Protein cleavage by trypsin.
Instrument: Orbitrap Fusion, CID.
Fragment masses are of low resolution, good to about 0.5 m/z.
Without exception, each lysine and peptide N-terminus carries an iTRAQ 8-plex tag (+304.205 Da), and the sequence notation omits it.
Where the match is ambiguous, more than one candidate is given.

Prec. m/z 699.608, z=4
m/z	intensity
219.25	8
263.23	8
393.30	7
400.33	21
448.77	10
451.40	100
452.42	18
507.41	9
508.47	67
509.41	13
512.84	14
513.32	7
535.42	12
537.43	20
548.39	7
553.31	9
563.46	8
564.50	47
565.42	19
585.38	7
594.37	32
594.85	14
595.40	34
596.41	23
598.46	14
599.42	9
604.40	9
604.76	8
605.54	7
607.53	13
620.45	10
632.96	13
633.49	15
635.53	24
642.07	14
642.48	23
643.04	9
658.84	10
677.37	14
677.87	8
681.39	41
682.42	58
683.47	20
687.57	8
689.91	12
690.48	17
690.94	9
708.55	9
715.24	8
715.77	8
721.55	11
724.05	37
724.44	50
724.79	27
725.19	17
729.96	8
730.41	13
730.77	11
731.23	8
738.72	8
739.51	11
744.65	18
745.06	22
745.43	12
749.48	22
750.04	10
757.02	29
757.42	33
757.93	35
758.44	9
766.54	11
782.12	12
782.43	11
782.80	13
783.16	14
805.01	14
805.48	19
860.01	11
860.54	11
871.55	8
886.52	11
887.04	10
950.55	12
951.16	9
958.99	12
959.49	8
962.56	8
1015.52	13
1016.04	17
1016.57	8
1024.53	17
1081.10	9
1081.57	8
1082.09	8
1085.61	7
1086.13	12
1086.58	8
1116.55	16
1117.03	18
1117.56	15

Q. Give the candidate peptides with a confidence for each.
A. SDLEM(+15.99)QYETLQEELMALK
Certainty: 99%

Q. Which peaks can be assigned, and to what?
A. {"451.40": "y1", "564.50": "y2", "635.53": "y3", "766.54": "y4", "689.91": "y9²⁺", "805.01": "y11²⁺", "886.52": "y12²⁺", "507.41": "b2", "620.45": "b3", "749.48": "b4", "1024.53": "b6", "594.37": "b7²⁺", "958.99": "b13²⁺", "1081.10": "b15²⁺", "1116.55": "b16²⁺", "452.42": "y1 iso1", "565.42": "y2 iso1"}